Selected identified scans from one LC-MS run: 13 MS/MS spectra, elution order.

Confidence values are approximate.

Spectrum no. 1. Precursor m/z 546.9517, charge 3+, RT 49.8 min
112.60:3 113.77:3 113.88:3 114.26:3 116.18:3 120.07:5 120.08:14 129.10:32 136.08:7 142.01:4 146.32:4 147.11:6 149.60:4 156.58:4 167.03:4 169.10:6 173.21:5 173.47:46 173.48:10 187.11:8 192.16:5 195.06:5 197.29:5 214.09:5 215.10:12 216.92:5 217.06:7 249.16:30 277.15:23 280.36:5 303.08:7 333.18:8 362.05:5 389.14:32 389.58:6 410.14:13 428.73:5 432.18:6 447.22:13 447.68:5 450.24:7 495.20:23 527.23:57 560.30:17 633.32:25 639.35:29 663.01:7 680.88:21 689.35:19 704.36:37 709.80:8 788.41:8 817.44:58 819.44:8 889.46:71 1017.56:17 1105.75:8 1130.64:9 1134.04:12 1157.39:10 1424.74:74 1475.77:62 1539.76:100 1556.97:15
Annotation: y1 (147.11) | y3 (333.18) | y4 (447.22) | y5 (560.30) | y6 (689.35) | y7 (788.41) | y8 (889.46) | y9 (1017.56) | y10 (1130.64) | y11²⁺ (639.35) | y12 (1424.74) | y13 (1539.76) | b2 (215.10) | y1-H2O (129.10) | y12-NH3²⁺ (704.36) | y13-CH4SO (1475.77) | a2 (187.11) | internal DFM[Oxidation] (410.14) | F immonium (120.08)
Peptide call: VDFM[Oxidation]IKTVEINGEK, 99%
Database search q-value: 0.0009

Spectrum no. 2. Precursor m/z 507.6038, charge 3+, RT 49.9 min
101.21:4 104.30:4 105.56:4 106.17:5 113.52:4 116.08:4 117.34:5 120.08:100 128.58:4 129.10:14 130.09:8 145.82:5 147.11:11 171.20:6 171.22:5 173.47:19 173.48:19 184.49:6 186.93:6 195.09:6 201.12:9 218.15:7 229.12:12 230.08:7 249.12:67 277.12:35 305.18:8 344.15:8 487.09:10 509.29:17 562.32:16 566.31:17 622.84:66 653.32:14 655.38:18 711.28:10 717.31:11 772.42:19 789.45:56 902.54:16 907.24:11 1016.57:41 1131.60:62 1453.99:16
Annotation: y1 (147.11) | y2 (218.15) | y3 (305.18) | y5 (562.32) | y7 (789.45) | y10 (1016.57) | y11 (1131.60) | y11²⁺ (566.31) | y12²⁺ (622.84) | b2 (277.12) | y1-H2O (129.10) | y1-NH3 (130.09) | y2-NH3 (201.12) | y7-NH3 (772.42) | a2 (249.12) | internal LD (229.12) | internal DGG (230.08) | F immonium (120.08)
Peptide call: FELDGGLNIEKSAK, 99%
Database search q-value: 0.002

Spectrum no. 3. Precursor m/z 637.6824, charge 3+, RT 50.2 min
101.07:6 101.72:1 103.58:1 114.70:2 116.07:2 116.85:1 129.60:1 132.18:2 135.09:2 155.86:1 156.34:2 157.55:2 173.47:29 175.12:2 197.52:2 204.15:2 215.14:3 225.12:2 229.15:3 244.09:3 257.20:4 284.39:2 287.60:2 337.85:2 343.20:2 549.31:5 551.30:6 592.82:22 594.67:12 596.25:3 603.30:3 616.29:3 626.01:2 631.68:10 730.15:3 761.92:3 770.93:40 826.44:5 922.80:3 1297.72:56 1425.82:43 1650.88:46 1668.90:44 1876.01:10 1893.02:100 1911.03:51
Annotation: y1 (175.12) | y9²⁺ (549.31) | y10²⁺ (592.82) | y11 (1297.72) | y12 (1425.82) | y13²⁺ (770.93) | y14 (1668.90) | y15³⁺ (594.67) | y13-H2O²⁺ (761.92) | y14-NH3²⁺ (826.44) | b2-H2O (225.12) | a2 (215.14) | a3 (343.20) | precursor-H2O³⁺ (631.68) | precursor (1911.03) | internal QD (244.09) | Q immonium (101.07)
Peptide call: ELQDKLSPLAQELRDR, 90%
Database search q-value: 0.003

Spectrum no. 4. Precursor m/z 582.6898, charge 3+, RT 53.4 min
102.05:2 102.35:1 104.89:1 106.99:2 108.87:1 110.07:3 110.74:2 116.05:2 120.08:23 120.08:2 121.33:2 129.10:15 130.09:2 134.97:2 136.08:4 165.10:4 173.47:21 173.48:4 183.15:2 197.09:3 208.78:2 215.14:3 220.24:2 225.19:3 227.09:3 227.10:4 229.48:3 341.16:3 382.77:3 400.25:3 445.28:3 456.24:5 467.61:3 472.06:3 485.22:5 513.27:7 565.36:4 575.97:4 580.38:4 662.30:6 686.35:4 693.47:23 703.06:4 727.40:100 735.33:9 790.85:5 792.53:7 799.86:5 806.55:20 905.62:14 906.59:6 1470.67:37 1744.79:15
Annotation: y2 (215.14) | y4 (400.25) | y7 (727.40) | b7 (693.47) | b8 (806.55) | b9 (905.62) | a2 (183.15) | internal PETK (456.24) | internal PGVKVV (580.38) | E immonium (102.05)
Peptide call: LPGVKVVIVNPETKGPV, 90%
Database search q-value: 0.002

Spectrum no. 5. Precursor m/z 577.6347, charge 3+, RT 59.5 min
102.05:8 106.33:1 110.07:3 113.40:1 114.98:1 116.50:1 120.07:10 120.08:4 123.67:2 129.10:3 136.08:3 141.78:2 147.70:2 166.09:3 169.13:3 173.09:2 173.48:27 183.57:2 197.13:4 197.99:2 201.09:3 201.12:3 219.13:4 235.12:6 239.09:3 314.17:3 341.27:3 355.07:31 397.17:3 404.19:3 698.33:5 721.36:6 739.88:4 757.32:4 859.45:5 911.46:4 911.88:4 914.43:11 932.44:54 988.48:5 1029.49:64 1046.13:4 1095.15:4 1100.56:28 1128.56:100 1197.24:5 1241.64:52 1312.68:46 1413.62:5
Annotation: y1 (120.07) | y2 (219.13) | b2 (235.12) | b8 (932.44) | b9 (1029.49) | b10 (1128.56) | b11 (1241.64) | b12 (1312.68) | b13²⁺ (721.36) | y1-H2O (102.05) | y2-H2O (201.12) | y14-H2O²⁺ (739.88) | b8-H2O (914.43) | a10 (1100.56) | internal PV-CO (169.13) | internal AE-CO (173.09) | internal PV (197.13) | internal AE (201.09) | internal LAE (314.17) | H immonium (110.07) | F immonium (120.08)
Peptide call: HPHFLNADPVLAEAVT, 99%
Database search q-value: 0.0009

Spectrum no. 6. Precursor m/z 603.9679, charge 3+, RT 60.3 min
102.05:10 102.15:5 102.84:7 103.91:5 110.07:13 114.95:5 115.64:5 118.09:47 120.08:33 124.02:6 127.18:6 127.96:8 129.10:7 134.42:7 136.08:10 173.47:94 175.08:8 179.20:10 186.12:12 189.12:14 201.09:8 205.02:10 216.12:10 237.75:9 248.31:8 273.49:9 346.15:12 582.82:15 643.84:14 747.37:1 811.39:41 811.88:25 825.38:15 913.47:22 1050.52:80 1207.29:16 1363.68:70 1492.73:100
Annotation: y1 (118.09) | y2 (189.12) | b8 (913.47) | b9 (1050.52) | b12 (1363.68) | b13 (1492.73) | b14²⁺ (811.39) | internal AE (201.09) | E immonium (102.05) | H immonium (110.07)
Peptide call: GNEKEEIIHIAEEEAV, 90%
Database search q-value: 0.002

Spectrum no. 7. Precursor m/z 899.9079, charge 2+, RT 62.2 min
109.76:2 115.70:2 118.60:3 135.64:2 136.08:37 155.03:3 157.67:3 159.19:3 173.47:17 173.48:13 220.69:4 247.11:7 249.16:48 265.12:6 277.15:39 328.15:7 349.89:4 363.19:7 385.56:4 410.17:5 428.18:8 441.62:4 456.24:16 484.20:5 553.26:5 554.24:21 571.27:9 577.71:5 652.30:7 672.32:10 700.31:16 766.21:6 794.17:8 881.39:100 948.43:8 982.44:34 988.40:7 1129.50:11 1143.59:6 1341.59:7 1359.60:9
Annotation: y4 (554.24) | y7 (881.39) | y8 (982.44) | y9 (1129.50) | y11 (1359.60) | b2 (277.15) | y11-H2O (1341.59) | b5-H2O (652.30) | a2 (249.16) | internal YT-H2O (247.11) | internal YT (265.12) | internal PTE (328.15) | internal YYT-H2O (410.17) | internal YYT (428.18) | internal PTEK (456.24) | internal PTEKD (571.27) | internal PTEKDE (700.31) | Y immonium (136.08)
Peptide call: LYYTEFTPTEKDEY, 90%
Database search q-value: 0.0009

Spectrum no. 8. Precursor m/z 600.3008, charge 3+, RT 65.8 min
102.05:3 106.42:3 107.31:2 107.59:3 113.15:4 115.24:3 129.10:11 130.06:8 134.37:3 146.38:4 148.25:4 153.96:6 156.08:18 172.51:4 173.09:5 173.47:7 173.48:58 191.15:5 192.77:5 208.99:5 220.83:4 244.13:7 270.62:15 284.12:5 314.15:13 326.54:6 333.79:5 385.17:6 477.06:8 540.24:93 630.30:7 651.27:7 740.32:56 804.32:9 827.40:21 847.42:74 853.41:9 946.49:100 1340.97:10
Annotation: y1 (156.08) | y3 (314.15) | y5 (540.24) | y5²⁺ (270.62) | y7 (740.32) | y8 (853.41) | b7 (847.42) | b8 (946.49) | y6-H2O (651.27) | internal PEG (284.12) | internal PEGT (385.17) | E immonium (102.05)
Peptide call: VKIDFEDVIAEPEGTH, 90%
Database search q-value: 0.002

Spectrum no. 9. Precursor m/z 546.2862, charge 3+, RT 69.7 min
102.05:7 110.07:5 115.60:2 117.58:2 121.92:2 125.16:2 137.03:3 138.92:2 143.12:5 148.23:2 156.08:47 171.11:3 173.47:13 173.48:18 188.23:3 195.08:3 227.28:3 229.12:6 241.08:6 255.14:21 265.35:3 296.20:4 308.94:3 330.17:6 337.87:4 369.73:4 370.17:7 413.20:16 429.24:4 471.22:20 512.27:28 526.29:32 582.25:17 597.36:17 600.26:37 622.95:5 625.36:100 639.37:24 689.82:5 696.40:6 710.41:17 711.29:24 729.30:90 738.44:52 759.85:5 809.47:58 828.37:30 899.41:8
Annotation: y1 (156.08) | y2 (255.14) | y3 (370.17) | y4 (471.22) | y5 (600.26) | y6 (729.30) | y7 (828.37) | y8 (899.41) | b3 (296.20) | b5 (512.27) | b6 (625.36) | b7 (738.44) | b8 (809.47) | y5-H2O (582.25) | y6-H2O (711.29) | a6 (597.36) | internal AV-CO (143.12) | internal AV (171.11) | internal VE (229.12) | internal SEI (330.17) | internal PVSE (413.20) | internal VSEI (429.24) | internal PVSEI (526.29) | internal PVSEII (639.37) | E immonium (102.05) | H immonium (110.07)
Peptide call: VPVSEIIAVEETDVH, 99%
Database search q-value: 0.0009

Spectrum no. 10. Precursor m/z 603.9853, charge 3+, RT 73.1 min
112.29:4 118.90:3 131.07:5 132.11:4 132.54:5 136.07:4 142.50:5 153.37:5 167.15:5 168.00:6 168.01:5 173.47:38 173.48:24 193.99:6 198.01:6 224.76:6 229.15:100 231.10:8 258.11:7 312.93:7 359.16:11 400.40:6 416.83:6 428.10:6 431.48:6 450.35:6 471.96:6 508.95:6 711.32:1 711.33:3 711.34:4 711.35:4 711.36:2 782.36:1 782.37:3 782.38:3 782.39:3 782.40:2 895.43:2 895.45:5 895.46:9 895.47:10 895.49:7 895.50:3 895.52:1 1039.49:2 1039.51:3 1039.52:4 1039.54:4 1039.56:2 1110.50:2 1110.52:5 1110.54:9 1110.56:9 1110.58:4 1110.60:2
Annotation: y2 (229.15) | b5 (711.35) | b7 (895.47) | b9 (1039.52) | b10 (1110.56) | b14-H2O²⁺ (782.39) | internal TEQ (359.16) | Y immonium (136.07)
Peptide call: IYRYDLASGATEQLPL, 90%
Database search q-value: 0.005

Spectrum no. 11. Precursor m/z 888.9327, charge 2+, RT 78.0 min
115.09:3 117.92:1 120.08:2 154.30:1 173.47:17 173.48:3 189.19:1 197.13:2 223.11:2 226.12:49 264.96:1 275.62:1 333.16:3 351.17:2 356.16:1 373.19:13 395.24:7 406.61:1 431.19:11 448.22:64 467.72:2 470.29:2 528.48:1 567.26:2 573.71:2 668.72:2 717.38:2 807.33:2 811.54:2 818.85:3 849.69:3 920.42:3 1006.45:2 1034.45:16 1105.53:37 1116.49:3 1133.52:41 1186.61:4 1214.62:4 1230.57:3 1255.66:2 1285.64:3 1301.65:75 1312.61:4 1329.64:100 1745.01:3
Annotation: y2 (223.11) | y3 (351.17) | y4 (448.22) | b6 (807.33) | b7 (920.42) | b8 (1034.45) | b9 (1133.52) | b9²⁺ (567.26) | b10 (1230.57) | b11 (1329.64) | y3-H2O (333.16) | y4-NH3 (431.19) | b9-NH3 (1116.49) | b11-NH3 (1312.61) | a8 (1006.45) | a9 (1105.53) | a11 (1301.65) | internal VP (197.13) | internal PQ (226.12) | internal PQF (373.19) | F immonium (120.08)
Peptide call: DENYERINVPVPQFG, 99%
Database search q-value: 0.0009

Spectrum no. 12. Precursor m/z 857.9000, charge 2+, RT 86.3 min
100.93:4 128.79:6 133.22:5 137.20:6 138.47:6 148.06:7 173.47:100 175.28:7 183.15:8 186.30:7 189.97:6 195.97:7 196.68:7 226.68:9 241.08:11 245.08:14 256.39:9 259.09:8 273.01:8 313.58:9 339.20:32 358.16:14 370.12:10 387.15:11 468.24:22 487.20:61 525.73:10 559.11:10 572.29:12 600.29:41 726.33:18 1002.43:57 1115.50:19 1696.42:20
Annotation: y1 (148.06) | y8 (1002.43) | y9 (1115.50) | b2 (245.08) | b3 (358.16) | b4 (487.20) | b5 (600.29) | y2-H2O (259.09) | a5 (572.29) | internal PIQ (339.20) | internal QEE (387.15) | internal PIQE (468.24) | internal PIQEEE (726.33)
Peptide call: EDIEIIPIQEEEEE, 90%
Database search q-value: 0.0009

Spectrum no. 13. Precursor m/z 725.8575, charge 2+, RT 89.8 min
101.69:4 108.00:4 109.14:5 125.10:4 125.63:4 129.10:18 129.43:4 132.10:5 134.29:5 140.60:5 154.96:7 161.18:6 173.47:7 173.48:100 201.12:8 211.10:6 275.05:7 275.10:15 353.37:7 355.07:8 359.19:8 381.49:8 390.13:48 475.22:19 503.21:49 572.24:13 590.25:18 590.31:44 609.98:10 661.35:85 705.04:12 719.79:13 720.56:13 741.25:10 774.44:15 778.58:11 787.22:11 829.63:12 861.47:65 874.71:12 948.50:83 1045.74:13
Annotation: y1 (132.10) | y6 (590.31) | y7 (661.35) | y8 (774.44) | y9 (861.47) | y10 (948.50) | b2 (275.10) | b3 (390.13) | b4 (503.21) | b5 (590.25) | b5-H2O (572.24) | a4 (475.22) | internal LS (201.12) | internal SSLA (359.19)
Peptide call: [Gln->pyro-Glu]-QYDLSSLAKSEGGL, 99%
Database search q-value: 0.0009

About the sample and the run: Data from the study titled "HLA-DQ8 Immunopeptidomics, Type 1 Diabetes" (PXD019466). organism=Homo sapiens. Cells lysed, HLA-DQ purified with anti-DQ antibody (SPV-L3), peptides eluted with acetic acid, RP-HPLC fractionated, concatenated fractions analysed by nanoLC on Orbitrap Fusion, data-dependent acquisition. The sample: material: B lymphoblastoid cells (EBV-transformed), HLA-DQ8 immunopurified peptides; extract: anti-HLA-DQ immunoaffinity, acid elution. Take into account that no protease digestion was applied to these peptides. Measured on Orbitrap Fusion.